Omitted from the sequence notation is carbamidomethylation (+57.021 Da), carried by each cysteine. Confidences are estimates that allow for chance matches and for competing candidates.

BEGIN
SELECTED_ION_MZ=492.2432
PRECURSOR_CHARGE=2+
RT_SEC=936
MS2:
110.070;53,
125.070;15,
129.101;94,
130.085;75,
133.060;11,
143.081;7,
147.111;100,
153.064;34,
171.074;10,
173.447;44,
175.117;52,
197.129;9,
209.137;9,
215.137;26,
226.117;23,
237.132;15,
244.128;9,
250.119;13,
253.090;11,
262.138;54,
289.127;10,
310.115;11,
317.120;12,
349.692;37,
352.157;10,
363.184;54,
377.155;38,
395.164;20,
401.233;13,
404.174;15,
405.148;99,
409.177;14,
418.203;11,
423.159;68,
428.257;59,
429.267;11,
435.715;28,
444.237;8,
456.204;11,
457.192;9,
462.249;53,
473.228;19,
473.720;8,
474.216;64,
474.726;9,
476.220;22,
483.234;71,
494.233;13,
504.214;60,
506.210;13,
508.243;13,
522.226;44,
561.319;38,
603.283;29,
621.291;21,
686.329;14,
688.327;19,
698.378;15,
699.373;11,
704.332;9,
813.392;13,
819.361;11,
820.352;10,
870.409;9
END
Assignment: (ac)-AGDHVVTDK
Certainty: 0.90
Also possible: none found
Chemical formula: C41H66N12O16 | Error: -0.1 ppm | Bonds covered: 8 of 8 | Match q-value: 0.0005 | Protein match: L-methionine gamma-lyase (FN1419, Q8RDT4) | Position in protein: 100-108 | Residues the ladder does not order: none
Fragment ions:
y1+: 147.11
y2+: 262.14
y3+: 363.18
y4+: 462.25
y5+: 561.32
y6+: 698.38
y6++: 349.69
y7+: 813.39
y8++: 435.72
b2+: 171.07
b4+: 423.16
b5+: 522.23
b6+: 621.29
y1-H2O+: 129.10
y1-NH3+: 130.09
y2-H2O+: 244.13
y4-H2O+: 444.24
b2-H2O+: 153.06
b4-H2O+: 405.15
b5-H2O+: 504.21
b6-H2O+: 603.28
b7-H2O+: 704.33
b8-H2O+: 819.36
a2+: 143.08
a4+: 395.16
a5+: 494.23
prec-H2O++: 483.23
int HV-CO: 209.14
int HV: 237.13
int DH: 253.09
int DHV: 352.16
int GDHV: 409.18
H immonium: 110.07

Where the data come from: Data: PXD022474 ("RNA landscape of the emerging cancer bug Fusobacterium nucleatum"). Sample origin: Fusobacterium nucleatum subsp. nucleatum ATCC 23726. Proteins alkylated, acetone precipitated and trypsin digested; peptides desalted and analysed by nano LC-MS/MS on an Orbitrap Fusion with PicoView ion source. Sample conditions: strain: ATCC 23726. Enzyme: trypsin. MS/MS on Orbitrap Fusion, fragmentation by HCD.